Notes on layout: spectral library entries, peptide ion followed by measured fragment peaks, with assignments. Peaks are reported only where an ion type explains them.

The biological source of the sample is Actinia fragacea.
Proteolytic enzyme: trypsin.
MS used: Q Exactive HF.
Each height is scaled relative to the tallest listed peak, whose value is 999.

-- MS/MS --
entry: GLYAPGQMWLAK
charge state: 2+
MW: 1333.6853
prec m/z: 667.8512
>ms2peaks
129.1019|61(y1-H2O) 130.0859|36(y1-NH3) 136.0753|999(imm(Y)) 143.1175|146(a2) 147.1122|77(y1) 171.1122|123(b2) 207.1122|82(internal YA-CO) 218.1493|67(y2)
235.1067|51(internal YA) 283.1390|106(internal PGQ) 331.2324|34(y3) 334.1748|404(b3) 414.1791|84(internal PGQM) 465.7450|295(y8²⁺) 517.3118|88(y4) 600.2567|92(internal PGQMW)
648.3508|54(y5) 713.3406|113(internal PGQMWL) 833.4303|116(y7) 930.4821|665(y8) 1001.5201|130(y9) 1164.5826|36(y10)
P(correct): 0.99

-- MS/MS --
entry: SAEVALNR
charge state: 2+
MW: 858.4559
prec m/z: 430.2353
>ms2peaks
102.0550|314(imm(E)) 131.0812|905(a2) 158.0919|66(y1-NH3) 159.0760|757(b2) 171.1124|77(internal VA) 173.0917|276(internal AE-CO) 175.1185|374(y1) 201.0862|196(internal AE)
201.1226|153(internal EV-CO) 229.1180|64(internal EV) 272.1350|136(y2-NH3) 288.1180|376(b3) 289.1609|165(y2) 300.1546|63(internal AEV) 402.2447|305(y3) 473.2815|999(y4)
572.3494|728(y5) 683.3828|139(y6-H2O) 701.3911|675(y6)
P(correct): 0.99

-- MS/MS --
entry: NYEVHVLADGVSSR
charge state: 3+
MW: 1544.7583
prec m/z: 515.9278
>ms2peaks
102.0551|158(imm(E)) 110.0713|673(imm(H)) 136.0753|775(imm(Y)) 175.1185|446(y1) 201.1227|482(internal EV-CO) 209.1390|166(internal VH-CO) 229.1176|121(internal EV) 237.1340|354(internal VH)
250.1179|648(a2) 262.1509|118(y2) 278.1130|115(b2) 336.2015|112(internal VHV) 348.1655|141(internal EVH-H2O) 349.1822|999(y3) 366.1758|285(internal EVH) 448.2520|128(y4)
505.2710|822(y5) 520.7764|240(y10²⁺) 620.2975|512(y6) 691.3334|585(y7) 804.4186|645(y8) 903.4857|406(y9)
P(correct): 0.99